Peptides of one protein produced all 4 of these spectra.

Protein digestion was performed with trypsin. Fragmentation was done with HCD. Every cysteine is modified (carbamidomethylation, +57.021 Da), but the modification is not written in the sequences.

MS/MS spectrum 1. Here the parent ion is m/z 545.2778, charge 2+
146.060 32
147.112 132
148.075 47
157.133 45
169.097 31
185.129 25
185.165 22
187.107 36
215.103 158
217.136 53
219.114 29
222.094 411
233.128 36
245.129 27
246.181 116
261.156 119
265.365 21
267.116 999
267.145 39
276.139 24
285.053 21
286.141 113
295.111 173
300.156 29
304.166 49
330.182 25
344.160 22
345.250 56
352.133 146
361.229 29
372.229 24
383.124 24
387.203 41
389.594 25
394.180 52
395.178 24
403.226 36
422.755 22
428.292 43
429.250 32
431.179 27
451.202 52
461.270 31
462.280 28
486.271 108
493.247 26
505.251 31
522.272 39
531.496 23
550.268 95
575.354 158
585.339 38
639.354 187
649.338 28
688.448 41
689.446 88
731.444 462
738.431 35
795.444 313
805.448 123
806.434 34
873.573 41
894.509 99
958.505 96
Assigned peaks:
147.11,y1
246.18,y2
267.12,a2
295.11,b2
304.17,internal GVF
345.25,y3
352.13,b3
394.18,internal VFM[Oxidation]
451.20,b4
493.25,internal VFM[Oxidation]V
575.35,y5-CH4SO
639.35,y5
731.44,y7-CH4SO
738.43,y6
795.44,y7
894.51,y8-CH4SO
958.51,y8
Top candidate: MYGVFM[Oxidation]VVK
Estimated confidence: 0.99

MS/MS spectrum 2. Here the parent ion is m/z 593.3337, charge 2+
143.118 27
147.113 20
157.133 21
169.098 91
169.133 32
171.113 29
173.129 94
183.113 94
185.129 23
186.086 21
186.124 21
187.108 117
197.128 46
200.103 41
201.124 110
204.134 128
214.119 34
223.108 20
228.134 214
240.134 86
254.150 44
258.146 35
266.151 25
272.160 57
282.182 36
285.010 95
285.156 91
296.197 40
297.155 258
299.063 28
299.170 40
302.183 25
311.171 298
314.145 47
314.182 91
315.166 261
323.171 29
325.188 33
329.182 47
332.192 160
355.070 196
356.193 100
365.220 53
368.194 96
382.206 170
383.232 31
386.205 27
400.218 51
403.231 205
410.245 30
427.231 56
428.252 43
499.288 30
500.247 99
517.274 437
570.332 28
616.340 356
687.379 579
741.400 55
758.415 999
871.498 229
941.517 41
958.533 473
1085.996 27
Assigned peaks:
143.12,internal AV-CO
147.11,y1
157.13,internal LA-CO
171.11,internal AV
173.13,internal SL-CO
183.11,internal SL-H2O
185.13,internal LA
186.09,internal NA
186.12,y2-H2O
187.11,y2-NH3
200.10,internal AQ
201.12,internal SL
204.13,y2
214.12,internal VN
228.13,b3
240.13,internal AVS-H2O
254.15,internal SLA-H2O
258.15,internal AVS
272.16,internal SLA
285.16,internal AVN
297.16,b4-H2O
314.15,internal NAQ
314.18,y3-H2O
315.17,b4
332.19,y3
356.19,internal AAVN
386.21,y4-NH3
403.23,y4
428.25,b5
499.29,b6
500.25,y5-NH3
517.27,y5
616.34,y6
687.38,y7
758.42,y8
871.50,y9
958.53,y10
Top candidate: GAVSLAAVNAQGK
Estimated confidence: 0.99

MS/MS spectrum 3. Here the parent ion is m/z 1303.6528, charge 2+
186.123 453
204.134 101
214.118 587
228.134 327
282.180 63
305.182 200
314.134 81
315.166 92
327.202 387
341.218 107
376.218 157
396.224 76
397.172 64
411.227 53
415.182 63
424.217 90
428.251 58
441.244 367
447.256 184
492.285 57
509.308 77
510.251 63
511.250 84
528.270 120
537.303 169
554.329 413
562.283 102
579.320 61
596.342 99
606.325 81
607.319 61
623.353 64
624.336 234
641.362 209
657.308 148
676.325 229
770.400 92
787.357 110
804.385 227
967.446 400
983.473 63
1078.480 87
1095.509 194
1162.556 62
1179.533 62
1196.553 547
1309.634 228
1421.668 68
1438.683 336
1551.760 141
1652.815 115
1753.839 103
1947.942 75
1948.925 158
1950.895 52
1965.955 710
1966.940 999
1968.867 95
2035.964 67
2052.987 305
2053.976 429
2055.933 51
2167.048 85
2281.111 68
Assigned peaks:
186.12,a2
204.13,y2
214.12,b2
228.13,internal LN
305.18,y3
314.13,internal PDT
315.17,internal NLS
327.20,b3
341.22,internal LNL
376.22,y4
415.18,internal PDTT
424.22,b4-NH3
428.25,internal LNLS
441.24,b4
447.26,y5
537.30,b5-NH3
554.33,b5
562.28,y6
623.35,b6-H2O
624.34,b6-NH3
641.36,b6
657.31,internal PDTTIE
676.33,y7
787.36,y8-NH3
804.39,y8
967.45,y9
983.47,y18(2+)
1078.48,y10-NH3
1095.51,y10
1179.53,y11-NH3
1196.55,y11
1309.63,y12
1438.68,y13
1551.76,y14
1652.82,y15
1947.94,y18-H2O
1948.93,y18-NH3
2052.99,y19
2053.98,y19 isotope
Top candidate: NVLNLSPDTTIEITQYQNDAATGK
Estimated confidence: 0.99

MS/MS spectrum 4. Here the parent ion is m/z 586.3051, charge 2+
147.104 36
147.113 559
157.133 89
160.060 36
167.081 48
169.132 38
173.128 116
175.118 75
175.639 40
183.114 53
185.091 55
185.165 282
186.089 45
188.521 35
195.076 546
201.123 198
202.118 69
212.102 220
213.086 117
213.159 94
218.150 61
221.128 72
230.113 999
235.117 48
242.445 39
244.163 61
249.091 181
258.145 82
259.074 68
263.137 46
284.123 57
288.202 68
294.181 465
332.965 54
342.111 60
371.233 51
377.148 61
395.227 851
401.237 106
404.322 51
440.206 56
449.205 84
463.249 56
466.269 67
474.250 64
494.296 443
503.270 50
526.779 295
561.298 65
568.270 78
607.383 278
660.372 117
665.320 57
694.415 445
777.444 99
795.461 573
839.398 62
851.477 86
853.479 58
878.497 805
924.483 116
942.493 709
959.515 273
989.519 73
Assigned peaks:
147.11,y1
173.13,internal SI-CO
183.11,internal SI-H2O
185.17,internal IV-CO
201.12,internal SI
202.12,a2
212.10,b2-H2O
213.09,b2-NH3
213.16,internal IV
230.11,b2
249.09,internal M[Oxidation]T
294.18,y2
377.15,b3
395.23,y3
401.24,internal TSIV
449.21,internal M[Oxidation]TSI
494.30,y4
526.78,y9-H2O(2+)
607.38,y5
694.42,y6
777.44,y7-H2O
795.46,y7
878.50,y8-CH4SO
924.48,y8-H2O
942.49,y8
Top candidate: TQM[Oxidation]TSIVTFK
Estimated confidence: 0.99

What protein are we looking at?
FecR protein domain-containing protein (B9G79_06095, A0A1Z3N6U7, Bdellovibrio bacteriovorus).

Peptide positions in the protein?
MYGVFMVVK (22-30), NVLNLSPDTTIEITQYQNDAATGK (72-95), TQMTSIVTFK (146-155), GAVSLAAVNAQGK (156-168).

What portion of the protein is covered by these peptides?
They account for 56 of the protein's 305 residues (18%).